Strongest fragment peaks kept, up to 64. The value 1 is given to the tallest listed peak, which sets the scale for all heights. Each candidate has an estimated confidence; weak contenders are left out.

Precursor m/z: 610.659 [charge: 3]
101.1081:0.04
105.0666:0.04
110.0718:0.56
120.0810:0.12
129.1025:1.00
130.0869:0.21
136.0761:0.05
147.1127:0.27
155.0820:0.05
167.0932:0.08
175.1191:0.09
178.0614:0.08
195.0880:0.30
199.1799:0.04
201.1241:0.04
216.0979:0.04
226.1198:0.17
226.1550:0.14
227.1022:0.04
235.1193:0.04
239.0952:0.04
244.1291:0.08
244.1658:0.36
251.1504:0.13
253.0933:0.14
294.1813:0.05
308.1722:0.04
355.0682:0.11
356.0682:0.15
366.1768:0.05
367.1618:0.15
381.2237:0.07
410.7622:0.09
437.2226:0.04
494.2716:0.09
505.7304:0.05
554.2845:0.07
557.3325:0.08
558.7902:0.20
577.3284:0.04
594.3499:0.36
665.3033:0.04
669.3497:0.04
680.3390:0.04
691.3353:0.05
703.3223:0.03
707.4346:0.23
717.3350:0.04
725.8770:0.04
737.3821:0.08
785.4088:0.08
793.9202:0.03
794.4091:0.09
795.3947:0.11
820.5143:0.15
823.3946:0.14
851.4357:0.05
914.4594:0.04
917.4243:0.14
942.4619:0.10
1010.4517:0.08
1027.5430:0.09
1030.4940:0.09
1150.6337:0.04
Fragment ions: 147.1127 = y1, 244.1658 = y2, 381.2237 = y3, 594.3499 = y5, 707.4346 = y6, 820.5143 = y7, 410.7622 = y7^2, 1150.6337 = y10, 737.3821 = y13^2, 851.4357 = y15^2, 244.1291 = b2, 494.2716 = b4, 680.3390 = b6, 1010.4517 = b9, 505.7304 = b9^2, 129.1025 = y1-18, 130.0869 = y1-17, 226.1550 = y2-18, 785.4088 = y14-17^2, 226.1198 = b2-18, 227.1022 = b2-17, 101.1081 = a1, 216.0979 = internal NT, 235.1193 = internal HP, 251.1504 = internal LH, 253.0933 = internal HD, 366.1768 = internal DLH, 110.0718 = immonium H
Best match: KDLHDANTDLIGRHPK
Confidence: near certain
Calculated monoisotopic mass: 1828.9544 Da | From protein: Monocarboxylate transporter 1 (SLC16A1, P53985) | Taxon: Homo sapiens | Measured neutral mass: 1828.955 Da | Stretches of unproven order: D5-A6, N7-D9, G12-R13

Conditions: The biological source of the sample is Homo sapiens. The sample: strain: SW480; material: cells; extract: cytoplasmic fraction; treatment: KP772; method: shotgun LC-MS/MS, Q Exactive. Digestion of the proteins employed trypsin. Spectra were acquired by HCD fragmentation.